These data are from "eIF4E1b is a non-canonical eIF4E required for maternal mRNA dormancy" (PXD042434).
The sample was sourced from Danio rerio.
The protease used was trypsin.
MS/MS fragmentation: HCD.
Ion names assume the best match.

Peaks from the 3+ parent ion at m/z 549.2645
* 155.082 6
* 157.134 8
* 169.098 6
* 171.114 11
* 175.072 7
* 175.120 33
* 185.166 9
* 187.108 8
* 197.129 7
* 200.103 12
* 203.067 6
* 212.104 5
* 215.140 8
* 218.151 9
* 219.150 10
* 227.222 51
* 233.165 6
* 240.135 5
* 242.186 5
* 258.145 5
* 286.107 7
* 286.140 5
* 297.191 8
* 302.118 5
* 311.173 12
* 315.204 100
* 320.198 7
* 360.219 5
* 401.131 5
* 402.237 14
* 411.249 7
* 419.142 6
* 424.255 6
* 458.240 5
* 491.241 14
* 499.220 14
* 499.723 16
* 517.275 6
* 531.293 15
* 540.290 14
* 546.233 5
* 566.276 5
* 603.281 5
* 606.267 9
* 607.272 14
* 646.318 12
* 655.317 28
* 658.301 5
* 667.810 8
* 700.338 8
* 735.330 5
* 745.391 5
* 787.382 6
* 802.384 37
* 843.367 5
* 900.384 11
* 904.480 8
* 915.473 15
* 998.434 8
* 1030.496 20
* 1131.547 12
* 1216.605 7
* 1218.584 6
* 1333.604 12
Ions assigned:
175.120 y1
411.249 y3
540.290 y4
655.317 y5
802.384 y6
915.473 y7
458.240 y7^2
1030.496 y8
1131.547 y9
566.276 y9^2
1218.584 y10
1333.604 y11
200.103 b3
658.301 y11-H2O^2
286.140 int. GID
419.142 int. DSTD
Peptide call: AAGIDSTDLFDEVHR
Assignment confidence: confident
Lower-ranked matches: none
Chemical formula: C70H108N20O26 | Monoisotopic mass: 1644.7744 Da | Intensity explained: 30% | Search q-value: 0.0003 | Source protein: Cytochrome b5 reductase 4 (cyb5r4, Q502I6) | Location: 101-115 | Order not fixed by the main ion series: A1-G3, V13-H14